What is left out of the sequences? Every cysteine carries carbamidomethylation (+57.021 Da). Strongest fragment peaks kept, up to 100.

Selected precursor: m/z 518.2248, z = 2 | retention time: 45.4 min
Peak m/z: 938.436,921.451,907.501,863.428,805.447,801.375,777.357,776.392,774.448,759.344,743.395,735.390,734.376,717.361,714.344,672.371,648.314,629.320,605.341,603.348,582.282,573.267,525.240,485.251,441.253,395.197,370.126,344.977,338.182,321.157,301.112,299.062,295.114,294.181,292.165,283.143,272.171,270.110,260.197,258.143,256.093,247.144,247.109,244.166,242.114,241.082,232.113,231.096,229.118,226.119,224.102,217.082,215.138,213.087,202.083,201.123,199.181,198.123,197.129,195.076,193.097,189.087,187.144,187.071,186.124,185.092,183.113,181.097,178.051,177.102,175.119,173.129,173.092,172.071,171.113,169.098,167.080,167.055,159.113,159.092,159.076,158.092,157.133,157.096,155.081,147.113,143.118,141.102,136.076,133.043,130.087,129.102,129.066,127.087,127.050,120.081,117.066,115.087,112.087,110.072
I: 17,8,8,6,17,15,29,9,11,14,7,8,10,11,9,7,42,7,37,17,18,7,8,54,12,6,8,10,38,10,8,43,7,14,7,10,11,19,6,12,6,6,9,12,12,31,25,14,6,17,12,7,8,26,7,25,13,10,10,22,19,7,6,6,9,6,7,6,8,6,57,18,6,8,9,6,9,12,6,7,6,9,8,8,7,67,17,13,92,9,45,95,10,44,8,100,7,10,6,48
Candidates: {"EEEYFYR": "near certain, 99%"}
PTMs: none
Calculated monoisotopic mass: 1034.4345 Da
Backbone bonds with an ion: 5 of 6
Precursor neutral mass: 1034.435 Da
Ion assignments: 175.119 (y1); 338.182 (y2); 485.251 (y3); 648.314 (y4); 777.357 (y5); 158.092 (y1-NH3); 321.157 (y2-NH3); 759.344 (y5-H2O); 241.082 (b2-H2O); 370.126 (b3-H2O); 231.096 (a2); 112.087 (imm. R-NH3); 120.081 (imm. F); 136.076 (imm. Y)

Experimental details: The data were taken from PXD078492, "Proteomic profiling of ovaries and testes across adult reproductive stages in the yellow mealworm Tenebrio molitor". The sample under study is from Tenebrio molitor. Sample conditions: material: ovary; time: 1 days post-eclosion. The digesting enzyme was trypsin. Spectra were acquired by HCD fragmentation; the instrument was Q Exactive HF.